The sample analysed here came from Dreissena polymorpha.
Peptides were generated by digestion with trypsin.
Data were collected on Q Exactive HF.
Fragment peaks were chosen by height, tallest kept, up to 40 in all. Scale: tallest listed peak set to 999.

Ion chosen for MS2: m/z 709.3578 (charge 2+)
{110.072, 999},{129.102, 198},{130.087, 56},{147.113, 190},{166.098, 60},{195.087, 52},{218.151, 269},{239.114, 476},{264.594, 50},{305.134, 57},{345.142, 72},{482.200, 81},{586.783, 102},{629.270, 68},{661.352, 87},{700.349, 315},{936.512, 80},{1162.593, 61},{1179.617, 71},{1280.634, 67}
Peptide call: HTQDFKTNEVAK
Assignment confidence: 99%
Molecular formula: C61H96N18O21 | Monoisotopic mass: 1416.6997 Da | Mass error: +0.9 ppm | Explained intensity: 91% | Bonds covered: 7 of 11 | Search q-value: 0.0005 | Species: Dreissena polymorpha | Observed mass: 1416.701 Da
Explained peaks:
{110.072, 999} "imm H",{129.102, 198} "y1-H2O",{130.087, 56} "y1-NH3",{147.113, 190} "y1",{166.098, 60} "n/a",{195.087, 52} "n/a",{218.151, 269} "y2",{239.114, 476} "b2",{264.594, 50} "n/a",{305.134, 57} "n/a",{345.142, 72} "internal-TQD",{482.200, 81} "b4",{586.783, 102} "n/a",{629.270, 68} "b5",{661.352, 87} "y6",{700.349, 315} "parent-H2O++",{936.512, 80} "y8",{1162.593, 61} "y10-NH3",{1179.617, 71} "y10",{1280.634, 67} "y11"